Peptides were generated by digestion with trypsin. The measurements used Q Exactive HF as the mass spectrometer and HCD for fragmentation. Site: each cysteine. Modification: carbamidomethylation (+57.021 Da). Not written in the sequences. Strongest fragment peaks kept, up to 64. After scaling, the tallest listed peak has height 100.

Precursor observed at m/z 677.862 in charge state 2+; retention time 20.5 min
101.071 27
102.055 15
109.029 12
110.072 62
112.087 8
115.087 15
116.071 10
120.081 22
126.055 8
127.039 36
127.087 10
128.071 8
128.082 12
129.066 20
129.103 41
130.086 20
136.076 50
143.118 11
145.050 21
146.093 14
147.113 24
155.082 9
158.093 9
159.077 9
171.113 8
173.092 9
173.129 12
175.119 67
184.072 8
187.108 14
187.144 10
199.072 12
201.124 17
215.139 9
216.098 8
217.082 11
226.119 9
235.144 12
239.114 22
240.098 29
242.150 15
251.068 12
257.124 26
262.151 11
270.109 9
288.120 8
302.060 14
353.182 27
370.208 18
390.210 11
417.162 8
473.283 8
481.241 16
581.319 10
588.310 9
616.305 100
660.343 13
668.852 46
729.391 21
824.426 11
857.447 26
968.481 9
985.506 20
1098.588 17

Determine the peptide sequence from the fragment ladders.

Precursor record: m/z 677.862 | charge 2+ | neutral mass 1353.709 Da.

From a start of water plus a proton (19.018), the y ions read from the C-terminal end:
y1 175.119: +156.101 = R
y2 262.151: +87.032 = S
y3 390.210: +128.059 = Q
y5 616.305: +226.095 = a gap, perhaps E + P
y6 729.391: +113.086 = L/I
y7 857.447: +128.056 = Q
y8 985.506: +128.059 = Q
y9 1098.588: +113.082 = L/I
What remains between the final y ion and the whole peptide (MH+)? 256.13 = tentatively Q + Q

Starting from a proton (1.007), the b series reads from the N-terminus:
b2 257.124: +256.117 = tentatively Q + Q
b3 370.208: +113.084 = L/I

That gives <256.117>LQQL<226.095>QSR; these steps do not settle the rest. L is written for L/I.

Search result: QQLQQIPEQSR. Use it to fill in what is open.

The gap of 256.117 is QQ, calculated 256.117.
The gap of 226.095 is PE, calculated 226.095.
The peptide's calculated mass is 1353.700 Da.

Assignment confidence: 0.99
Peak identities: 101.071: a1, 102.055: immonium E, 112.087: immonium R-NH3, 158.093: y1-NH3, 175.119: y1, 216.098: internal-QS, 239.114: b2-H2O, 240.098: b2-NH3, 242.150: internal-QL, 257.124: b2, 262.151: y2, 353.182: b3-NH3, 370.208: b3, 390.210: y3, 481.241: b4-NH3, 616.305: y5, 668.852: prec-H2O^2, 729.391: y6, 857.447: y7, 968.481: y8-NH3, 985.506: y8, 1098.588: y9